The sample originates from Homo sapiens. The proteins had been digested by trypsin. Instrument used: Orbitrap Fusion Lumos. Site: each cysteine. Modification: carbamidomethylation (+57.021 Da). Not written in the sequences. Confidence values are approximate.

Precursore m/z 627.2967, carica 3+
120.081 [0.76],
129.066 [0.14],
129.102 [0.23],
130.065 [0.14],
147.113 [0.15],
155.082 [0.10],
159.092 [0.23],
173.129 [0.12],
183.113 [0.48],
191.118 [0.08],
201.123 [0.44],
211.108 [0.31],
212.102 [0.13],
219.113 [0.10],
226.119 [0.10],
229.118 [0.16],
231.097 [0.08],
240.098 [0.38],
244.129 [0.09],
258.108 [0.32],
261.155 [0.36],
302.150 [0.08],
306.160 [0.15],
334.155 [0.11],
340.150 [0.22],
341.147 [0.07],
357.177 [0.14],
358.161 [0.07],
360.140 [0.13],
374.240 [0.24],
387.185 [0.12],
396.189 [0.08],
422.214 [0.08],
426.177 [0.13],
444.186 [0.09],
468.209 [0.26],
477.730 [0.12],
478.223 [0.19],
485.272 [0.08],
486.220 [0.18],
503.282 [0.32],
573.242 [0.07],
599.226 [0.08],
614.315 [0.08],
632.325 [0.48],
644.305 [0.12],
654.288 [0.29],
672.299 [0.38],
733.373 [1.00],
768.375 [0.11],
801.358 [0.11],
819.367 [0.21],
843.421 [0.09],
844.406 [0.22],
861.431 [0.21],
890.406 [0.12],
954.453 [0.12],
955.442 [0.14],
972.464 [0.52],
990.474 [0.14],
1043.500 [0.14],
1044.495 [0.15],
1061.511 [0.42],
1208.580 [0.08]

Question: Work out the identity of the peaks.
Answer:
147.11  y1 +K
261.16  y2 +N
374.24  y3 +L
503.28  y4 +E
632.33  y5 +E
733.37  y6 +T
861.43  y7 +Q
990.47  y8 +T[Formyl]
1061.51  y9 +A
1208.58  y10 +F
229.12  b2 +EV
358.16  b3 +E
486.22  b4 +Q
672.30  b5 +W
819.37  b6 +F
890.41  b7 +A
129.10  y1-H2O
244.13  y2-NH3
485.27  y4-H2O
614.32  y5-H2O
843.42  y7-H2O
844.41  y7-NH3
422.21  y7-H2O^2+
972.46  y8-H2O
1043.50  y9-H2O
211.11  b2-H2O
340.15  b3-H2O
468.21  b4-H2O
654.29  b5-H2O
801.36  b6-H2O
201.12  a2
644.31  a5
191.12  internal-FA-CO
219.11  internal-FA
231.10  internal-TE
240.10  internal-EQ-H2O
258.11  internal-EQ
306.16  internal-WF-CO
334.16  internal-WF
357.18  internal-VEQ
360.14  internal-TEE
426.18  internal-EQW-H2O
444.19  internal-EQW
120.08  imm F
159.09  imm W
1044.50  y9-H2O iso1

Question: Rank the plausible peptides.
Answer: EVEQWFAT[Formyl]QTEELNK [90%]

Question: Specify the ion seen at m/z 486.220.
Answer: At m/z 486.220 the ion is b4, which denotes the first 4 residues (EVEQ), charge 1+.

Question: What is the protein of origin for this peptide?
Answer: Keratin, type I cuticular Ha4 (KRT34, O76011), residues 242 to 256 (not unique: other genes encoding it, 2).